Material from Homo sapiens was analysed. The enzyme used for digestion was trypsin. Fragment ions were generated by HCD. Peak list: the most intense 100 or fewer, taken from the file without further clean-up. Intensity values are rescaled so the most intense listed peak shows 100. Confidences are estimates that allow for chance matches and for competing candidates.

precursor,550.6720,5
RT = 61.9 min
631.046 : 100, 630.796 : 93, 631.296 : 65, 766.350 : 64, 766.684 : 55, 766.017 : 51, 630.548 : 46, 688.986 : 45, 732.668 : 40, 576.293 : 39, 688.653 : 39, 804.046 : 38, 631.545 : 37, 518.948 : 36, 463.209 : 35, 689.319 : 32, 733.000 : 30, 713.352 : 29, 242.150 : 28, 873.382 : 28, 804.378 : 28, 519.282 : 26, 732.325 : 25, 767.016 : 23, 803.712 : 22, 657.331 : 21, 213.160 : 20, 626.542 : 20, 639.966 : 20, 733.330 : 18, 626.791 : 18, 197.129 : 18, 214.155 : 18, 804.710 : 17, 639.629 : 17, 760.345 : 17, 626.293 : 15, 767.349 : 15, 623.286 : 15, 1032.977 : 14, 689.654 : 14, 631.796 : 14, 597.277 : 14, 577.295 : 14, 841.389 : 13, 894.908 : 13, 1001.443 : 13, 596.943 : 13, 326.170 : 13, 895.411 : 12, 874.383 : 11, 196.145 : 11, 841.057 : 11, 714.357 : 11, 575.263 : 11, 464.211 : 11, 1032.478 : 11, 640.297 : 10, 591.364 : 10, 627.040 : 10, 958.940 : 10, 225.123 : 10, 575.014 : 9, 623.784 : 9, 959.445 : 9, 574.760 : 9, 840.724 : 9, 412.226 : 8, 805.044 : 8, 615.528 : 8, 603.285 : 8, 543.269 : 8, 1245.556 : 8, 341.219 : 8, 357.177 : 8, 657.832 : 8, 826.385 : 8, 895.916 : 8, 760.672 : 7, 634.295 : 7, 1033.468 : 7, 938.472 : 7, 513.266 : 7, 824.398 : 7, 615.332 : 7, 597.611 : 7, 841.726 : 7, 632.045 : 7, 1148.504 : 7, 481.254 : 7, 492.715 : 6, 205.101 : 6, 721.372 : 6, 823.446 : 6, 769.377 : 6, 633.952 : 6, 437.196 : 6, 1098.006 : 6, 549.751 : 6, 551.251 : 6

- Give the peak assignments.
  766.350 y17 3+ iso1, 766.684 y17 3+ iso2, 766.017 y17 3+, 688.986 y15 3+ iso1, 576.293 y4, 688.653 y15 3+, 804.046 y18 3+ iso1, 463.209 y3, 689.319 y15 3+ iso2, 713.352 y5, 873.382 y6, 804.378 y18 3+ iso2, 732.325 y16 3+, 767.016 y17 3+ iso3, 803.712 y18 3+, 213.160 b2, 639.966 y14 3+ iso1, 804.710 y18 3+ iso3, 639.629 y14 3+, 623.286 y9 2+, 1032.977 y15 2+ iso1, 689.654 y15 3+ iso3, 597.277 y13 3+ iso1, 577.295 y4 iso1, 894.908 y13 2+, 1001.443 y7, 596.943 y13 3+, 895.411 y13 2+ iso1, 874.383 y6 iso1, 714.357 y5 iso1, 575.263 y8 2+ iso1, 464.211 y3 iso1, 1032.478 y15 2+, 640.297 y14 3+ iso2, 958.940 y14 2+, 623.784 y9 2+ iso1, 959.445 y14 2+ iso1, 574.760 y8 2+, 1245.556 y9, 341.219 b3, 357.177 y5 2+, 826.385 y12 2+, 895.916 y13 2+ iso2, 597.611 y13 3+ iso2, 1148.504 y8, 492.715 y7-NH3 2+, 437.196 y6 2+, 1098.006 y16 2+

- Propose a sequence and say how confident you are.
  VLQLTMFQHRYSPFQC(cam)HIC(cam)QR (firm)

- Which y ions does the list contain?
  y3, y4, y5, y6, y7, y8, y9, y12, y13, y14, y15, y16, y17 and y18.

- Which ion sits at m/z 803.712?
  What appears at m/z 803.712 is y18 3+, namely the last 18 residues (LTMFQHRYSPFQCHICQR), charge 3+.